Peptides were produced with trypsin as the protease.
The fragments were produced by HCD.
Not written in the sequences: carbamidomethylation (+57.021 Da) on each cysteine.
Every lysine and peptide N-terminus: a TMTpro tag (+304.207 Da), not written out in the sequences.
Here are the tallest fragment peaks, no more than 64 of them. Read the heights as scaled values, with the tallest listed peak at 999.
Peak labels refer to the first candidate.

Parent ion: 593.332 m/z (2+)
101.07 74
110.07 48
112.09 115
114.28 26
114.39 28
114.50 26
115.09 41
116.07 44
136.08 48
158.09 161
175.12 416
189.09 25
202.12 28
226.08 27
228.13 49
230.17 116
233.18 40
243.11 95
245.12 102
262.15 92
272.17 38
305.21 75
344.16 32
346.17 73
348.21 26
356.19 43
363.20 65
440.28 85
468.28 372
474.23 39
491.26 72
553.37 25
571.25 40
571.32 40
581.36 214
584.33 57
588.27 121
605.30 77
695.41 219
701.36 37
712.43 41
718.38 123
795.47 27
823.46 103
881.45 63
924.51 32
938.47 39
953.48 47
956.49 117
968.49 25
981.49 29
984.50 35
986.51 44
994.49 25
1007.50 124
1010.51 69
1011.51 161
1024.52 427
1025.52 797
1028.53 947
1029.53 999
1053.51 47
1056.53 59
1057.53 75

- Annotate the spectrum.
  y1 175.12, y2 262.15, y3 363.20, y4 491.26, y5 605.30, y6 718.38, b1 468.28, b2 581.36, b3 695.41, b4 823.46, b5 924.51, y1-NH3 158.09, y2-NH3 245.12, y3-NH3 346.17, y4-NH3 474.23, y5-NH3 588.27, y6-NH3 701.36, a1 440.28, a2 553.37, a4 795.47, prec-H2O^2 584.33, internal NQT 344.16, internal LNQ 356.19, imm Q 101.07, imm R-NH3 112.09, imm Y 136.08, tag ion 305.21

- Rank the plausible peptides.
  YLNQTSR - 0.99

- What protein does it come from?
  Squalene synthase (FDFT1, P37268, Homo sapiens), residues 46 to 52.

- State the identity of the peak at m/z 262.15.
  That's y2 at m/z 262.15, in other words the last 2 residues (SR), charge 1+.